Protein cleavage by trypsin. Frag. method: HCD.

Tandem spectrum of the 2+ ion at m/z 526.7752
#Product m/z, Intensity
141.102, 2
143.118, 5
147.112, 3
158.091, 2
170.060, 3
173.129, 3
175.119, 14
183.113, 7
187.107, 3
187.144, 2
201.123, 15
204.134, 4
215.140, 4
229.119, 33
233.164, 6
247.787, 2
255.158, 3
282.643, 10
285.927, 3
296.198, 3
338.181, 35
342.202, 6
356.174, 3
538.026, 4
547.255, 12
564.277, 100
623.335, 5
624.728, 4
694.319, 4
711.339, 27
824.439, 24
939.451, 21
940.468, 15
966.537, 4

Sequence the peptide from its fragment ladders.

The precursor has m/z 526.7752 and charge 2+, which gives a neutral mass of 1051.536 Da.

y ladder (C-terminus first), start = water + proton (19.018):
y1 175.119: +156.101 = R
y2 338.181: +163.062 = Y
y4 564.277: +226.096 = a gap that may be E + P (this step gives no order)
y5 711.339: +147.062 = F
y6 824.439: +113.100 = L/I
y7 939.451: +115.012 = D
From the last y ion to the whole peptide (MH+): 113.09 = L/I

b ladder, starting at 1.007 for a proton, read from the N-terminus:
b2 229.119: +228.112 = a gap that may be D + L/I, or E + V, or M + P (this step gives no order)
b3 342.202: +113.083 = L/I

Sequence with mass gaps: LDLF<226.096>YR. Each L may be isoleucine.

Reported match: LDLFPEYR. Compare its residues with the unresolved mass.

PE accounts for the 226.096 gap (calc. 226.095).
Its calculated mass is 1051.534 Da, and the precursor gives 1051.536.

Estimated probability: 0.99
Peak labels: y4 = 564.28 | y2 = 338.18 | b2 = 229.12 | y5 = 711.34 | y6 = 824.44 | y7 = 939.45 | a2 = 201.12 | y1 = 175.12 | y4-17 = 547.26 | y4^2 = 282.64 | b3 = 342.20 | y5-17 = 694.32 | y5^2 = 356.17 | y1-17 = 158.09